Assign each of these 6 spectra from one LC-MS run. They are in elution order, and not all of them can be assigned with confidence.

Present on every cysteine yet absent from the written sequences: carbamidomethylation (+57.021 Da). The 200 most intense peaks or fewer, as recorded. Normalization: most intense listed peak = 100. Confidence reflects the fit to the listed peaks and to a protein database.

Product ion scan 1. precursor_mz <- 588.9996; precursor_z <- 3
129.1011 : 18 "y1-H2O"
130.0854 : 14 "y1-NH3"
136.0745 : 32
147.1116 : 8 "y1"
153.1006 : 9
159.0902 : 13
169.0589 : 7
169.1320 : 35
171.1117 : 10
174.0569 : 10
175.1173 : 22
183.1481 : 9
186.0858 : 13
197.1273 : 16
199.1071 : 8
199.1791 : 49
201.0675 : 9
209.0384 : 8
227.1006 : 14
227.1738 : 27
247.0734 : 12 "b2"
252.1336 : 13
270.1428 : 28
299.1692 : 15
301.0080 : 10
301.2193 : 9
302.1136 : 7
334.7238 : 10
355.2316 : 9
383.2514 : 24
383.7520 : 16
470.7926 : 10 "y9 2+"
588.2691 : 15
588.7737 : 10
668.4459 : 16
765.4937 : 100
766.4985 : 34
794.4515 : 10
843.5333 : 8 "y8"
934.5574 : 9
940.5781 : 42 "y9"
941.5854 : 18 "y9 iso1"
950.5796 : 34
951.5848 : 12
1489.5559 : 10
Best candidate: MDPVPTALPIGKGELVK - probable, 90%
Molecular formula: C80H137N19O23S

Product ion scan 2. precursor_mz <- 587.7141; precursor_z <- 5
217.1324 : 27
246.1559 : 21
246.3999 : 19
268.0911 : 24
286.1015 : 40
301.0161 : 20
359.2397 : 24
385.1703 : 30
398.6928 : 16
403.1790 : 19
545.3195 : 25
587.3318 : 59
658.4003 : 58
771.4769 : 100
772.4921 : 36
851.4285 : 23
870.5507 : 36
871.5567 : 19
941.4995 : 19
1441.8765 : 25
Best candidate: no peptide assigned
Seems to contain ions of: DSTVLLWLAR (2+, m/z 587.33): y2 246.1559, y3 359.2397, b4 403.1790, y4 545.3195, y5 658.4003, y7 870.5507

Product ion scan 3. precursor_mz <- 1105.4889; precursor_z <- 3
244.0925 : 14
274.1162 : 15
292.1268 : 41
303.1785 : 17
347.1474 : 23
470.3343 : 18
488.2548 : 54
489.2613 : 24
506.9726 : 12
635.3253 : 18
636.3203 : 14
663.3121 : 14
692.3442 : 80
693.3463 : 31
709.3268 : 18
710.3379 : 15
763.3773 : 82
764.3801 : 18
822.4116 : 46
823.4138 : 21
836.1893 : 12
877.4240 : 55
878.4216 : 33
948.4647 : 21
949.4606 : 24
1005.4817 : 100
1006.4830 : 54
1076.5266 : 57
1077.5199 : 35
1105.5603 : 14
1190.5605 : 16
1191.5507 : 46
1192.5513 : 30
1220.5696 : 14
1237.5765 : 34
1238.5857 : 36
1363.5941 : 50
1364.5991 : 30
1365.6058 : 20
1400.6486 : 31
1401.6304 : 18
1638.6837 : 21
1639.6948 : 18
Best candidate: no confident match

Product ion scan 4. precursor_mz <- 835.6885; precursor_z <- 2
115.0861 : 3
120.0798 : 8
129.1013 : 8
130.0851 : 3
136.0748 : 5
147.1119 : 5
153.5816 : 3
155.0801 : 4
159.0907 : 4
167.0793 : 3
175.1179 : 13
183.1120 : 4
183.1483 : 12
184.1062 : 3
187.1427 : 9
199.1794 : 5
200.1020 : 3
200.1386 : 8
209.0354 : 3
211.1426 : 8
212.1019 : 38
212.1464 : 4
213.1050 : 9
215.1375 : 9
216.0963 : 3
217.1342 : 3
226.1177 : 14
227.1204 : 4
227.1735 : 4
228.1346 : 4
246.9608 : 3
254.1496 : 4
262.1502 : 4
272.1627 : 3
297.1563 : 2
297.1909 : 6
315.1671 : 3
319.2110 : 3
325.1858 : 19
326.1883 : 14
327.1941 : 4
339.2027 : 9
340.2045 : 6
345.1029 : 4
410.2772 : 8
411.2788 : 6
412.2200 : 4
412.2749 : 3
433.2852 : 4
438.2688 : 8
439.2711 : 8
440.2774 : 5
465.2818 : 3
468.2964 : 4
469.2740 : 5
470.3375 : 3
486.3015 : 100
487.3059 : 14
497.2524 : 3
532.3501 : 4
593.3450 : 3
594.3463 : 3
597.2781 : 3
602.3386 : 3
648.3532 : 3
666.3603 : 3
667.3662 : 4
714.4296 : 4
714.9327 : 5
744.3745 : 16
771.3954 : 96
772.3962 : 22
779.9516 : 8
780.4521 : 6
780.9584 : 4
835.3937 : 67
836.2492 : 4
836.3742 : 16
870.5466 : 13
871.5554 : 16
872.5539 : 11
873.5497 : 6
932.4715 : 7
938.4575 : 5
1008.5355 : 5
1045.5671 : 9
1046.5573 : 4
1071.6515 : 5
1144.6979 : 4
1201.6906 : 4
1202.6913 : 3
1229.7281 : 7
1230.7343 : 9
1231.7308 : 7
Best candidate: unassigned

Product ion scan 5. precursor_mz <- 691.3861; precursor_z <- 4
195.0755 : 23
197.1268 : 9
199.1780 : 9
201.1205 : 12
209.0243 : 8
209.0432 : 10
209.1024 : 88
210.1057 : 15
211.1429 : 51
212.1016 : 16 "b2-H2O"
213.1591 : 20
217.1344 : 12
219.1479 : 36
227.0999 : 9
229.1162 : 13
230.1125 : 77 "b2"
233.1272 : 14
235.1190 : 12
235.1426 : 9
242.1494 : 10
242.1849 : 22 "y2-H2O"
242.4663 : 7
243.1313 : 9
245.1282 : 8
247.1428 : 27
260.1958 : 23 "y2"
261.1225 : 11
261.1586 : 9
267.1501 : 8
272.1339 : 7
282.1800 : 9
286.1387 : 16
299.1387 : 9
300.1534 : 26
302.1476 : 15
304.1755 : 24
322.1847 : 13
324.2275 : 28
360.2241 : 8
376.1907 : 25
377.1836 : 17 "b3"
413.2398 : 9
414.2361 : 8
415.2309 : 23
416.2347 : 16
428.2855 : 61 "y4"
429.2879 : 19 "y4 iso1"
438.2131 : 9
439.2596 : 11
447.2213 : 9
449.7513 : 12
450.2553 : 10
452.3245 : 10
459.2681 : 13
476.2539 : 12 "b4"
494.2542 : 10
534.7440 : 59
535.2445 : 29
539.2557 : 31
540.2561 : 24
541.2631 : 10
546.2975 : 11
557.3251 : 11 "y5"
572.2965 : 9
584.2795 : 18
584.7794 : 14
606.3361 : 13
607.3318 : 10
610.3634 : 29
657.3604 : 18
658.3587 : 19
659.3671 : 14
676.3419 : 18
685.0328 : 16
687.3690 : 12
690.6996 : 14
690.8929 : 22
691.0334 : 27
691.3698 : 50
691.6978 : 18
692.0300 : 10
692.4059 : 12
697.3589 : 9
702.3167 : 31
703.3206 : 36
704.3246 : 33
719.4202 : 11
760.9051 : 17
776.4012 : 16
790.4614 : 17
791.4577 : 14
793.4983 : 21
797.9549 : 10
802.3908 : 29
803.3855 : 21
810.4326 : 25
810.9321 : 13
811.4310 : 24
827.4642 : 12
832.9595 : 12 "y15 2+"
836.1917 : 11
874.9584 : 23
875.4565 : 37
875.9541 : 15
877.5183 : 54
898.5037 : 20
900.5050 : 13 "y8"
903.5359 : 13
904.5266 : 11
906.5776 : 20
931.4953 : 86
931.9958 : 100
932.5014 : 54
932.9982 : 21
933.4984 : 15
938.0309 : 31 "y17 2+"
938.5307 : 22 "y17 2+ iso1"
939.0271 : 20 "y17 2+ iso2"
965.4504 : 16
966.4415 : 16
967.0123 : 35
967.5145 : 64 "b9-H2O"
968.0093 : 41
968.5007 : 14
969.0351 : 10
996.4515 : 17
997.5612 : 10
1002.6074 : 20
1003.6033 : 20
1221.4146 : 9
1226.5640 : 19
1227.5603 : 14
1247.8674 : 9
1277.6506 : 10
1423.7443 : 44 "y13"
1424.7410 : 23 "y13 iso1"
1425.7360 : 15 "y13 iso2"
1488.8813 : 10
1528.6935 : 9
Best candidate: TQFVADLLPLLKPHGTMMLVEPALK - probable, 90%
Molecular formula: C128H212N30O33S2

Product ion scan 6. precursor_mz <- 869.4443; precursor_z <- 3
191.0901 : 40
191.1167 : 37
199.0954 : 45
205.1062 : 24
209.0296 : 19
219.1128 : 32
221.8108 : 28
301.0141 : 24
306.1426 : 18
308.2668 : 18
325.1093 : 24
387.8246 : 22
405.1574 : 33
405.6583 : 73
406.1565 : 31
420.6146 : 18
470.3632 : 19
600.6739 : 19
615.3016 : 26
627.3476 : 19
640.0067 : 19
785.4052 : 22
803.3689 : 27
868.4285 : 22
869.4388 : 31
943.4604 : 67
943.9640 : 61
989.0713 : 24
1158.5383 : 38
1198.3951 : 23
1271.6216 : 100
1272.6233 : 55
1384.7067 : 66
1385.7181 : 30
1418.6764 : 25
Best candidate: none found

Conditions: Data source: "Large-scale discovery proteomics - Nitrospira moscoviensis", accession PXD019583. The biological material was derived from Nitrospira moscoviensis. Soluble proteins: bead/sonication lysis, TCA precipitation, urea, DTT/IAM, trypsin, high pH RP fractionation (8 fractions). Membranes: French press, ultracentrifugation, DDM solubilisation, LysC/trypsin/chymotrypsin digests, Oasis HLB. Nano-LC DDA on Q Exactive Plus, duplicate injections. Conditions of this sample: run type: fraction series; strain: M-1; genome: NZ_CP011801.1; material: cells; medium: NOB mineral salts medium with nitrite; setting: membrane bioreactor, steady state; extract: soluble protein fraction, high pH reversed-phase fractionated; fraction: high pH fraction 8. Proteolysis was carried out with trypsin.